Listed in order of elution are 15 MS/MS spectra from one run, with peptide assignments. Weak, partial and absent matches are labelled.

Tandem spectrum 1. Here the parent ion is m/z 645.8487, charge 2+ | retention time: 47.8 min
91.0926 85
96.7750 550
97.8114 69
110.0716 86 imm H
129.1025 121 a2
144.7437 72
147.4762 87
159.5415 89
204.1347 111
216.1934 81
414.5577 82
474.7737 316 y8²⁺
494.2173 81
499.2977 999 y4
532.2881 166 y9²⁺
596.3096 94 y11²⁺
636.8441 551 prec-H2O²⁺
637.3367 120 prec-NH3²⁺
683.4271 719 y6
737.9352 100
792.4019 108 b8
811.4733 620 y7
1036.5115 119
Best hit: VGAN(deam)HQALPINR [secure, 99%]

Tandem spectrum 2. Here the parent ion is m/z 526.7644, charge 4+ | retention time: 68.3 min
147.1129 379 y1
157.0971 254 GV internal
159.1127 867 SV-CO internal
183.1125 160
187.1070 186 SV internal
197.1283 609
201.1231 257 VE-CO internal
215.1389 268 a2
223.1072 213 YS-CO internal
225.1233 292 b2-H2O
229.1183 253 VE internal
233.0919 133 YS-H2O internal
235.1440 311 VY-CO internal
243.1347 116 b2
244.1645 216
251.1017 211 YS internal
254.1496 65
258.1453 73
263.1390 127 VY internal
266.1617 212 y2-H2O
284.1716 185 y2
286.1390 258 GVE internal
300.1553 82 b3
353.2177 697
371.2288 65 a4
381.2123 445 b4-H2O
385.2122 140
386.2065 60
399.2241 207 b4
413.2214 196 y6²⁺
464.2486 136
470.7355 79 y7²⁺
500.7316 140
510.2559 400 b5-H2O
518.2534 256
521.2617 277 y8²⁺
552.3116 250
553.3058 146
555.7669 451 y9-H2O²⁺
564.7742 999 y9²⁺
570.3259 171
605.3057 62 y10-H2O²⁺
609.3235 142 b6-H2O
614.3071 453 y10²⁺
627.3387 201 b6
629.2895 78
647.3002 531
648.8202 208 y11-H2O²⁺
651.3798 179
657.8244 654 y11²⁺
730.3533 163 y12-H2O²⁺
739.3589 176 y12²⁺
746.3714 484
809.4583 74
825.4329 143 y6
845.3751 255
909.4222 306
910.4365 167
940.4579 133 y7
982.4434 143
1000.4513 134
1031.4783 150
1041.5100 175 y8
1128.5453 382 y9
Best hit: ELGVEVYSVSTDTH(cam)FVHK [favoured, 70%]

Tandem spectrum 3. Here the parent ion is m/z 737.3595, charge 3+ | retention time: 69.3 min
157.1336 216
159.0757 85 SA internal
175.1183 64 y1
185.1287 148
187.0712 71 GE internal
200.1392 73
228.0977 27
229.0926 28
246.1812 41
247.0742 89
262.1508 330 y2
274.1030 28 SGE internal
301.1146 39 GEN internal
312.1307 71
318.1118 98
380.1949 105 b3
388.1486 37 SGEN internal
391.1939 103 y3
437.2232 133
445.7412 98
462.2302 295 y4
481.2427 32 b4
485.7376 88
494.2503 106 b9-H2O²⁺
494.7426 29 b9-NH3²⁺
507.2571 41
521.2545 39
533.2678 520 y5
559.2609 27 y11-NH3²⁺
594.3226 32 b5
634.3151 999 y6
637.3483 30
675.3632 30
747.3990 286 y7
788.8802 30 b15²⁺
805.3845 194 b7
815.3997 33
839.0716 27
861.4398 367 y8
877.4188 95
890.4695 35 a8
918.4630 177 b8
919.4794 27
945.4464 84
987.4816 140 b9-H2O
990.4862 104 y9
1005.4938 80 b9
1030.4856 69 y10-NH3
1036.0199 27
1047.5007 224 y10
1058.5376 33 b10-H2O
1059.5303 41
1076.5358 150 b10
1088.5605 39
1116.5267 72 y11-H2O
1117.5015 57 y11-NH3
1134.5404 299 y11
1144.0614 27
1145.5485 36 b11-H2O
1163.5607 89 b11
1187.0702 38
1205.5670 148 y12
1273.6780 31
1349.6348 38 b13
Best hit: LEHTIN(-nh3)NLSASGENLTAAESR [uncertain, 40%] or LEHTINN(-nh3)LSASGENLTAAESR [outside chance, 35%]

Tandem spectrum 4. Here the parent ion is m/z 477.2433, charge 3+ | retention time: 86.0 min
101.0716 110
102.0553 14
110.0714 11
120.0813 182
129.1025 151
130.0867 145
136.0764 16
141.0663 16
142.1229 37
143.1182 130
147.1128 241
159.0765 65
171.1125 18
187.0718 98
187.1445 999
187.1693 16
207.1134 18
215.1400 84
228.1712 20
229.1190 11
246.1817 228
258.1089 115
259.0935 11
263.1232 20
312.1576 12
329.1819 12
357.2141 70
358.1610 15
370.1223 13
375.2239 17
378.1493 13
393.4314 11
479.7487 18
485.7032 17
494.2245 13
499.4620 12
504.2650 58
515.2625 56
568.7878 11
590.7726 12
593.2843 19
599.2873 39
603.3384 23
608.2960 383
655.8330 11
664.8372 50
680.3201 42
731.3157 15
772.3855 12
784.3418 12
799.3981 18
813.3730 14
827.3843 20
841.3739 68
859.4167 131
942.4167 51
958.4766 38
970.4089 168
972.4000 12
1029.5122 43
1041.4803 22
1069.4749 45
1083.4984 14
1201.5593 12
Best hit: unknown

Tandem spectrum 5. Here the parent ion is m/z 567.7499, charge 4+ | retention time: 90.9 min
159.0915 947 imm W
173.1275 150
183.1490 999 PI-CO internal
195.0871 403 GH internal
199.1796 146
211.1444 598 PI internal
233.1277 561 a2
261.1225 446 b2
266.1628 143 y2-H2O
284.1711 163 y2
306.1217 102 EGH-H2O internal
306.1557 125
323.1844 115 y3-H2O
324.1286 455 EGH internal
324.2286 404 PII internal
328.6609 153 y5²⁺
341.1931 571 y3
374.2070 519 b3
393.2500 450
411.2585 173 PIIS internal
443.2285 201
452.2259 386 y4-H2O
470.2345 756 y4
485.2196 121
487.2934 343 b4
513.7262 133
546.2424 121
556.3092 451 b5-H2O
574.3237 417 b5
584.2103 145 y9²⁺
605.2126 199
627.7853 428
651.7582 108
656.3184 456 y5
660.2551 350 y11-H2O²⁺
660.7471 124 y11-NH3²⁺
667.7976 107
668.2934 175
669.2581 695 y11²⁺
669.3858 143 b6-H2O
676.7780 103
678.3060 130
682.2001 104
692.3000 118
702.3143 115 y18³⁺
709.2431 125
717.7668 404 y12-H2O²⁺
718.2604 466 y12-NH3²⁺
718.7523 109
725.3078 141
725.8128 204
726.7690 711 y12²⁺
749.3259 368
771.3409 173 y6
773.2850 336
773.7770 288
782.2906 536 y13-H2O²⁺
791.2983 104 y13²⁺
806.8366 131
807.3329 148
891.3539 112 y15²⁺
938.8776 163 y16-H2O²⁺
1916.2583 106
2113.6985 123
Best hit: YPIISIEDGLDENDWEGHK plus a calcium ion in place of two protons (+37.947 Da), site not determined [probable, 90%]

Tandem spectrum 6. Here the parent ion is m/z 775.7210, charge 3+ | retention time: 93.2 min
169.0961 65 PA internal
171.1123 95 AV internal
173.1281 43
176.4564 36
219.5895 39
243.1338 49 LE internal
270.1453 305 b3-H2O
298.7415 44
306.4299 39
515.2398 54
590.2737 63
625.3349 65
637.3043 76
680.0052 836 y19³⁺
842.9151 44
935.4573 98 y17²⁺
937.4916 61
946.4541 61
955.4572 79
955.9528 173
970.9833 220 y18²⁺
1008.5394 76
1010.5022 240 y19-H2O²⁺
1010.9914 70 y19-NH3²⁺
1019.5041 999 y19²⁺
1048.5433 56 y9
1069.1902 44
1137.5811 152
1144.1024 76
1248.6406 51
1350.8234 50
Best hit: SSIPAADKAEAVVC(cam)APALFLEK with a calcium ion in place of two protons (+37.947 Da) (unlocalised) [uncertain, 40%]

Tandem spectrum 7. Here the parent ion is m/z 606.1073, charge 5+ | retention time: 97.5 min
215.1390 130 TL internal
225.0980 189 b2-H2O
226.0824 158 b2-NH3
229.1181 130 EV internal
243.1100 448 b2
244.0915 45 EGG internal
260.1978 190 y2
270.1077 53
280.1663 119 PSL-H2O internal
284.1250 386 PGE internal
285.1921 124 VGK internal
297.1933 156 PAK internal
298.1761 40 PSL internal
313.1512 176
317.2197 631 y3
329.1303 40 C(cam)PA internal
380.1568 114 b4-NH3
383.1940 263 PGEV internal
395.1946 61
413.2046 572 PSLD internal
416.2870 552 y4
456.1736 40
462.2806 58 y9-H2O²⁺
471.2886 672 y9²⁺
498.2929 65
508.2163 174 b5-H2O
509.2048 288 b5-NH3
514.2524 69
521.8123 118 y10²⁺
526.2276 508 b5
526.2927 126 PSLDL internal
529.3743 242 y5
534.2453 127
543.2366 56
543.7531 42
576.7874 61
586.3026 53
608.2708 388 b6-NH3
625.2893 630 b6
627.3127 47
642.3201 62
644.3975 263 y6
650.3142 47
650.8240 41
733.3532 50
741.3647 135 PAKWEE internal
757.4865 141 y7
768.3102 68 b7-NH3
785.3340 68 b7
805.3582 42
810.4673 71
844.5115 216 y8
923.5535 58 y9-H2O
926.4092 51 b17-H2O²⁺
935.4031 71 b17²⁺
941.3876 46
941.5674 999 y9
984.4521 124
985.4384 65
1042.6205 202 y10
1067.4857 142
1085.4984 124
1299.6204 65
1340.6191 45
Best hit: QNPGEVC(cam)PAKWEEGGETLTPSLDLVGKI at M+2 [secure, 99%]

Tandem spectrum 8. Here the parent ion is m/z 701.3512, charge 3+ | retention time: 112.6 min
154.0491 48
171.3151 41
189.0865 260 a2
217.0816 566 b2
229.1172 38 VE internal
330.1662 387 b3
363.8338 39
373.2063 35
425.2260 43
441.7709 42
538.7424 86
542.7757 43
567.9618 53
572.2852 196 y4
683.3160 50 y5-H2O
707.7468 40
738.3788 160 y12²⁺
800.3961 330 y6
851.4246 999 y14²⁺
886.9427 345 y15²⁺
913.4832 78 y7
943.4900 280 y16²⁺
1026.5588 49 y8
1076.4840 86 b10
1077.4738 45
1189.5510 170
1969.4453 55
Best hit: SELAPEINEALIVEFYSR with a sodium ion in place of a proton (+21.982 Da); the site is not settled [uncertain, 40%]

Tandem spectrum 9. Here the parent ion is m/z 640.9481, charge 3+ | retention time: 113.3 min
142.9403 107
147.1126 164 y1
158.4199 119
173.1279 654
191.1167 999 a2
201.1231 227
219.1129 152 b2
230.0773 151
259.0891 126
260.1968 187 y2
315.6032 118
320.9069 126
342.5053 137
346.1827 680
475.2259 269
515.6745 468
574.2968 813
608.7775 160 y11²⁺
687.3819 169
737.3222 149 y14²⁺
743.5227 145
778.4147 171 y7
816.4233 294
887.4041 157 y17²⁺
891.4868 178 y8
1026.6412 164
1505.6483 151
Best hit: FADNAADTADIGFDAQLK plus a potassium ion in place of a proton (+37.956 Da), site not determined [uncertain, 40%]

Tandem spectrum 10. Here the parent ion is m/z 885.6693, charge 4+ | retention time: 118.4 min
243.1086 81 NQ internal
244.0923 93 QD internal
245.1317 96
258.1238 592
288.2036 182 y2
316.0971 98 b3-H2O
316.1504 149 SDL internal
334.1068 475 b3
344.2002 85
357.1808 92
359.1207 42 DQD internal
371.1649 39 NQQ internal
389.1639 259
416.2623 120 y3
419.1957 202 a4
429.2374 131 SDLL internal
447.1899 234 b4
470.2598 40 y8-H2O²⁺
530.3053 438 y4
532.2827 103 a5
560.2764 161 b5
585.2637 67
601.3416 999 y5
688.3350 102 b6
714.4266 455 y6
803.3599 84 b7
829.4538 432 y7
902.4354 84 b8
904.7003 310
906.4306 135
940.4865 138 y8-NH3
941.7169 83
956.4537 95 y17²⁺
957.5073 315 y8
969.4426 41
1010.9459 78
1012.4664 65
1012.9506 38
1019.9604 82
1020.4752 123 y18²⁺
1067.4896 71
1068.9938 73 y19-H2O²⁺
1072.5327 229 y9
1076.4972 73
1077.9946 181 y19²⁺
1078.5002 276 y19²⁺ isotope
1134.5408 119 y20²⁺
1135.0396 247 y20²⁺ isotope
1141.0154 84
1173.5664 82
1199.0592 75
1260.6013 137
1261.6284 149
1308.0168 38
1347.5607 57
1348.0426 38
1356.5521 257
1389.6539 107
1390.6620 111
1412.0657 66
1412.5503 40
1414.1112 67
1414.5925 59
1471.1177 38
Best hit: MSDLLQDVNQQLDQTANTLESTDQDIANQIR plus a sodium ion in place of a proton (+21.982 Da), site not determined [probable, 90%]

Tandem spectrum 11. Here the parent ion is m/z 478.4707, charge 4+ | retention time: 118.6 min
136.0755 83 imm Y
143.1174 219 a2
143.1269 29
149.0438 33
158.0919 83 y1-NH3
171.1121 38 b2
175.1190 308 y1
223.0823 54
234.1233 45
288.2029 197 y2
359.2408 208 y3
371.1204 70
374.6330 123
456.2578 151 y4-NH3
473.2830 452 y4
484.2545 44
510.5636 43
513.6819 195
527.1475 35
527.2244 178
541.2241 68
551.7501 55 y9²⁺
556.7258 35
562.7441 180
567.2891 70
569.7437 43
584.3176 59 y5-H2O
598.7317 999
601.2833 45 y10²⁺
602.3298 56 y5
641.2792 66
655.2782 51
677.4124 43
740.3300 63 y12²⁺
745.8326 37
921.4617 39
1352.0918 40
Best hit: AVNFYDVAYDLENALR with a calcium ion in place of two protons (+37.947 Da) (unlocalised) [probable, 90%]

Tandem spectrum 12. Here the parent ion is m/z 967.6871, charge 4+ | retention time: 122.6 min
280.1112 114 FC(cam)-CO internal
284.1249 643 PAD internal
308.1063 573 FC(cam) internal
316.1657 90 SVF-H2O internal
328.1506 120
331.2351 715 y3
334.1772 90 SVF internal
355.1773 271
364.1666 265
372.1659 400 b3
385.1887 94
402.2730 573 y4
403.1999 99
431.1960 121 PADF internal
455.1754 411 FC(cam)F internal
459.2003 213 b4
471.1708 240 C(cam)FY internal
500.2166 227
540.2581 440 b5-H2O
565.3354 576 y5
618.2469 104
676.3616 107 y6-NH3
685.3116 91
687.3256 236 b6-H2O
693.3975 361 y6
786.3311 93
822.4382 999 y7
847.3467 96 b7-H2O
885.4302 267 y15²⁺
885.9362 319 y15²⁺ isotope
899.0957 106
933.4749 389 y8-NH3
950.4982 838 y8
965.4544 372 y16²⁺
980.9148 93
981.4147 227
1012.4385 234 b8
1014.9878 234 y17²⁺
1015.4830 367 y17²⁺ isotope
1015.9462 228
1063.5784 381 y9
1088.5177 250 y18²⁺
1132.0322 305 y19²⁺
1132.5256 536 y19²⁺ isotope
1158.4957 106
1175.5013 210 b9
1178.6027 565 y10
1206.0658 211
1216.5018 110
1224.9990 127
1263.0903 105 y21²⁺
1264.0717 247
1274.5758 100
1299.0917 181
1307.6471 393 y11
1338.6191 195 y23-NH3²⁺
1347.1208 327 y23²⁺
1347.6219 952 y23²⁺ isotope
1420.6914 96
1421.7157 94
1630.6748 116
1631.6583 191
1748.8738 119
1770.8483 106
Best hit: GQWSVFC(cam)FYPADFSFVC(cam)PTELEDLQEQYAALK with a sodium ion in place of a proton (+21.982 Da) (unlocalised) [probable, 90%]

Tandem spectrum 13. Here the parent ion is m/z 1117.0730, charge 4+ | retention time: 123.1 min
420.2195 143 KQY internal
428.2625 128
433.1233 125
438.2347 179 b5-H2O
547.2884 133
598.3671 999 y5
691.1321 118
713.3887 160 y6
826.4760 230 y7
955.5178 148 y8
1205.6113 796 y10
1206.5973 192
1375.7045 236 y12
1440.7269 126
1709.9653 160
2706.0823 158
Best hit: SAPSILTYLNEESAAYFEKVKQYLNDLGISYEIDPNLVR at M+2 [uncertain, 55%]

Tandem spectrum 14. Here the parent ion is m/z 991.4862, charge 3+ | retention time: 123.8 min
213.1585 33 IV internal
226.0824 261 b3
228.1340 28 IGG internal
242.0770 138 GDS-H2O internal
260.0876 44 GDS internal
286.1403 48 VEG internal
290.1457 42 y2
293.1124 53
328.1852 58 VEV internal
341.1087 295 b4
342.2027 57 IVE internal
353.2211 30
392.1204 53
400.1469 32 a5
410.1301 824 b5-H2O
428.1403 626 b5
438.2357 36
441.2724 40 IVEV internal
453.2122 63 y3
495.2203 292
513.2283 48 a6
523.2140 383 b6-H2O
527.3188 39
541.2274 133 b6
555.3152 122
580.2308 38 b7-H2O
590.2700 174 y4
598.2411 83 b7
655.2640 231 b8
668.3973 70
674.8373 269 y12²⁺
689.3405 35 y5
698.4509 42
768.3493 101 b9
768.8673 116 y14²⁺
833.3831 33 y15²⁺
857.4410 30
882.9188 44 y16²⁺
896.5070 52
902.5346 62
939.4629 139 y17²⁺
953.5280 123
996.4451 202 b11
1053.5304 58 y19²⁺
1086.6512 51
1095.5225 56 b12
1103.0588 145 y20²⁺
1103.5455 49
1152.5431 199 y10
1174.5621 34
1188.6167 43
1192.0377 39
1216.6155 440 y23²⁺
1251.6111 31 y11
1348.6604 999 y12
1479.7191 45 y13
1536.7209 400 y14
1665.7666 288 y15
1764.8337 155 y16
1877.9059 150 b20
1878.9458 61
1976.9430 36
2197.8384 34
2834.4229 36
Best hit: AN(-nh3)GDSIGGIVEVIVEGMPVGVGSYVHYDR [favoured, 70%]

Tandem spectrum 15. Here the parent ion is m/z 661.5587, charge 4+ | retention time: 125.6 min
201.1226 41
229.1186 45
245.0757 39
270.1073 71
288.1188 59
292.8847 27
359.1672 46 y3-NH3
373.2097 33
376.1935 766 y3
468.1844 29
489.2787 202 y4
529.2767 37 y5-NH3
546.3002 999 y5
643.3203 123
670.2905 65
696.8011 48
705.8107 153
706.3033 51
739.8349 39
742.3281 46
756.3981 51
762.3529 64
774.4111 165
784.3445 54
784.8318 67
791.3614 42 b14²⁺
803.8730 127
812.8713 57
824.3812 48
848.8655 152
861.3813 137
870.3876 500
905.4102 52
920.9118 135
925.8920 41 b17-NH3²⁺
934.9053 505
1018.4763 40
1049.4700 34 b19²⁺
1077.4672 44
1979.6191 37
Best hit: YGHHGLGVNQN(deam)QQFDNGVMGLNSR [outside chance, 25%] or YGHHGLGVN(deam)QNQQFDNGVMGLNSR [outside chance, 20%]

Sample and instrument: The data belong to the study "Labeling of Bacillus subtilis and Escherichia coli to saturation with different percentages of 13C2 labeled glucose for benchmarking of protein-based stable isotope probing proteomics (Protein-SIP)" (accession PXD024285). Species in the dataset: Escherichia coli and Bacillus subtilis subsp. subtilis 6051-HGW. The sample: strain: ATCC 6051; material: cells; medium: Bacillus minimal medium with glucose; treatment: glucose-2-13C labeling; dose: 0% 13C2 glucose (natural abundance). Proteins were proteolysed with trypsin. For these measurements the instrument was Q Exactive Plus and fragmentation was done by HCD.